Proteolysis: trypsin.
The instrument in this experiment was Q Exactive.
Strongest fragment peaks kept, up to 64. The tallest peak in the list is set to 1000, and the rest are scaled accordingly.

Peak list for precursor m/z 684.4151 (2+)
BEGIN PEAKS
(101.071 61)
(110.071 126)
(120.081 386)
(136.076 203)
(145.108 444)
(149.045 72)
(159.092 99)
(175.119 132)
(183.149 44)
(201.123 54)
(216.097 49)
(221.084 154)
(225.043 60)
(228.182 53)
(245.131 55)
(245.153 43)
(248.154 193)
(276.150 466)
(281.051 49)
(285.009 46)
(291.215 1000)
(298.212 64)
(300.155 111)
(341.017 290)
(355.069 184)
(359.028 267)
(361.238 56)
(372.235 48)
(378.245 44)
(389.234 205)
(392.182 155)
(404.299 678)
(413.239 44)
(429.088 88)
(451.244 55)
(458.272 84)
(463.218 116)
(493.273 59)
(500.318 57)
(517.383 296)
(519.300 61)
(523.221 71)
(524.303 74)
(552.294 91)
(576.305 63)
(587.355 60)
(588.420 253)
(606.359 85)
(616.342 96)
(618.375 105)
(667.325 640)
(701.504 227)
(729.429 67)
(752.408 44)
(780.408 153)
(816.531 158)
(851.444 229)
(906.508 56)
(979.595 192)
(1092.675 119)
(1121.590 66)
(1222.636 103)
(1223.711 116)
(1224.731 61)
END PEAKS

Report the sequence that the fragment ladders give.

The precursor is at m/z 684.4151, its charge is 2+, and its neutral mass is 1366.816 Da.

y ions: C-terminus first, starting mass water plus a proton (19.018):
y1 291.215: +272.197 = K(+144.10)
y2 404.299: +113.084 = L/I
y3 517.383: +113.084 = L/I
y4 588.420: +71.037 = A
y5 701.504: +113.084 = L/I
y6 816.531: +115.027 = D
y7 979.595: +163.064 = Y
y8 1092.675: +113.080 = L/I
From the last y ion up to MH+: 275.15 = M with the terminal +144.10

For the b series, read from the N-terminus and start from a proton (1.007):
b1 276.150: +275.143 = M with the terminal +144.10
b2 389.234: +113.084 = L/I
b3 552.294: +163.060 = Y
b4 667.325: +115.031 = D
b5 780.408: +113.083 = L/I
b6 851.444: +71.036 = A
From: last b ion; to: whole peptide (MH+ - H2O); difference: 498.37 = a stretch of undetermined residues

The matched peptide reads (+144.10)-MIYDIALLK(+144.10) and has a calculated mass of 1366.814 Da. Note that the steps do not separate L from I.

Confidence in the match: 99%
Peak assignments: 291.215 -> y1 | 404.299 -> y2 | 517.383 -> y3 | 588.420 -> y4 | 701.504 -> y5 | 816.531 -> y6 | 979.595 -> y7 | 1092.675 -> y8 | 276.150 -> b1 | 389.234 -> b2 | 552.294 -> b3 | 667.325 -> b4 | 780.408 -> b5 | 851.444 -> b6 | 248.154 -> a1 | 361.238 -> a2 | 524.303 -> a3 | 752.408 -> a5 | 298.212 -> int(IAL) | 300.155 -> int(DIA) | 392.182 -> int(IYD) | 413.239 -> int(DIAL) | 463.218 -> int(YDIA) | 136.076 -> imm(Y) | 145.108 -> tag ion